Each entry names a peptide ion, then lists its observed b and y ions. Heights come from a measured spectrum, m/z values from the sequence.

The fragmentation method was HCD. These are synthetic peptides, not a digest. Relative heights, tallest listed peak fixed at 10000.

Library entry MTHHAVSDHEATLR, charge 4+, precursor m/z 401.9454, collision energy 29
175.119|7002 y1
233.095|600 b2
254.110|600 b4²⁺
288.203|900 y2
339.484|1000 b9³⁺
363.698|3701 y6²⁺
370.154|500 b3
382.498|500 b10³⁺
389.251|3401 y3
412.542|3501 y11³⁺
421.212|1100 y7²⁺
458.229|6499 y12³⁺
460.288|8101 y4
464.728|5801 y8²⁺
491.911|10000 y13³⁺
507.213|600 b4
508.722|900 b9²⁺
514.262|2200 y9²⁺
549.781|5298 y10²⁺
578.250|500 b5
589.330|5400 y5
618.310|8198 y11²⁺
726.389|900 y6
928.448|1200 y8
1027.517|1100 y9
1098.554|400 y10

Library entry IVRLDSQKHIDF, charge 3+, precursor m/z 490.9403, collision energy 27
166.086|6361 y1
213.160|454 b2
281.113|5152 y2
299.190|454 b5²⁺
369.261|303 b3
394.197|454 y3
437.725|3180 y7²⁺
539.312|4242 b9²⁺
595.854|6361 b10²⁺
597.372|4090 b5
629.831|1969 y10²⁺
653.367|10000 b11²⁺
659.351|1212 y5
679.365|3484 y11²⁺
684.404|454 b6
812.462|606 b7
940.557|1212 b8

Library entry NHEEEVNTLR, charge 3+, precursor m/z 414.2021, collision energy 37
175.119|8101 y1
252.109|9800 b2
288.203|2600 y2
381.152|4600 b3
389.251|4299 y3
503.294|10000 y4
510.194|5601 b4
602.362|900 y5
639.237|3999 b5
731.405|700 y6
738.305|400 b6

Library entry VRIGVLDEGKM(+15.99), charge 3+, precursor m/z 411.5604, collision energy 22
166.053|400 y1
256.177|300 b2
263.179|300 b5²⁺
294.148|200 y2
298.123|900 y5²⁺
319.721|600 b6²⁺
351.170|2000 y3
354.665|1500 y6²⁺
369.261|100 b3
377.235|600 b7²⁺
426.282|1200 b4
480.212|2100 y4
525.351|10000 b5
534.314|700 b10²⁺
595.239|6602 y5
638.435|1700 b6
708.323|900 y6
753.462|800 b7

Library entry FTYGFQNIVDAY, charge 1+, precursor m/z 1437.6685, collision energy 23
467.214|100 y4
469.208|200 b4
616.277|400 b5
694.341|700 y6
744.335|2000 b6
822.399|2000 y7
858.378|2100 b7
969.468|500 y8
971.462|10000 b8
1026.489|1000 y9
1070.531|7300 b9
1185.557|5400 b10
1189.552|1700 y10
1256.595|8101 b11

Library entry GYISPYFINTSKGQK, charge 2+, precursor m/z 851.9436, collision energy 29
147.113|600 y1
221.092|2800 b2
332.193|1000 y3
334.176|3701 b3
421.208|3000 b4
460.288|300 y4
511.785|200 y9²⁺
518.261|200 b5
547.320|700 y5
593.317|300 y10²⁺
641.843|10000 y11²⁺
648.367|900 y6
681.324|200 b6
685.359|8301 y12²⁺
741.901|1600 y13²⁺
762.410|2700 y7
828.393|600 b7
875.495|2400 y8
1022.563|2800 y9
1185.626|1300 y10
1282.679|9302 y11
1369.711|3201 y12

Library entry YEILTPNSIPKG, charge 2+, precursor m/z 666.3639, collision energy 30
204.134|400 y2
293.113|10000 b2
301.187|4299 y3
356.703|200 y7²⁺
406.197|3101 b3
414.271|200 y4
501.303|200 y5
519.281|300 b4
520.311|100 y10²⁺
620.329|400 b5
712.399|4700 y7
813.446|4099 y8
918.457|200 b8
926.531|3201 y9
1039.615|2800 y10
1168.657|200 y11

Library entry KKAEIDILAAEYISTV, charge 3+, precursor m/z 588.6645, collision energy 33
118.086|7598 y1
129.102|2000 b2²⁺
219.134|10000 y2
257.197|500 b2
285.684|100 b5²⁺
306.166|2300 y3
328.234|400 b3
343.198|1899 b6²⁺
399.740|2900 b7²⁺
419.250|200 y4
456.282|1801 b8²⁺
457.277|900 b4
491.800|2200 b9²⁺
527.319|2400 b10²⁺
570.361|1600 b5
582.313|300 y5
591.840|7700 b11²⁺
673.372|4600 b12²⁺
685.388|4099 b6
729.914|600 b13²⁺
773.430|600 b14²⁺
798.472|6401 b7
823.954|100 b15²⁺
911.556|1700 b8
982.593|1000 b9
1053.630|600 b10
1182.673|2000 b11
1345.736|300 b12

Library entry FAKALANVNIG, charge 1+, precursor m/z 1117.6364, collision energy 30
219.113|700 b2
347.208|2900 b3
418.245|9702 b4
531.329|8398 b5
602.366|9800 b6
716.409|4500 b7
815.477|10000 b8
899.531|1600 y9
929.520|5098 b9
1042.604|6602 b10

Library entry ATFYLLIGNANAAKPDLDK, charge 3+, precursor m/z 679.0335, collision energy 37
147.113|1700 y1
173.092|1600 b2
262.140|2300 y2
320.160|1400 b3
375.224|2200 y3
429.240|200 y8²⁺
483.224|800 b4
486.261|500 y9²⁺
490.251|600 y4
521.780|700 y10²⁺
578.801|700 y11²⁺
587.304|10000 y5
596.308|500 b5
607.312|2900 y12²⁺
663.854|2100 y13²⁺
709.392|200 b6
715.398|2200 y6
720.396|800 y14²⁺
776.938|200 y15²⁺
786.436|2200 y7
857.473|1801 y8
858.470|700 y16²⁺
971.516|1899 y9
1042.553|1000 y10
1156.596|400 y11
1213.617|2500 y12
1326.701|700 y13
1439.785|100 y14

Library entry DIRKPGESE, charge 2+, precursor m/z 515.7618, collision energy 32
148.060|1200 y1
235.092|2300 y2
385.219|900 b3
398.719|1100 b7²⁺
401.706|400 y7²⁺
442.235|1300 b8²⁺
458.248|10000 y8²⁺
513.314|1600 b4
518.209|1500 y5
646.304|400 y6
667.389|500 b6
796.431|1400 b7
802.405|500 y7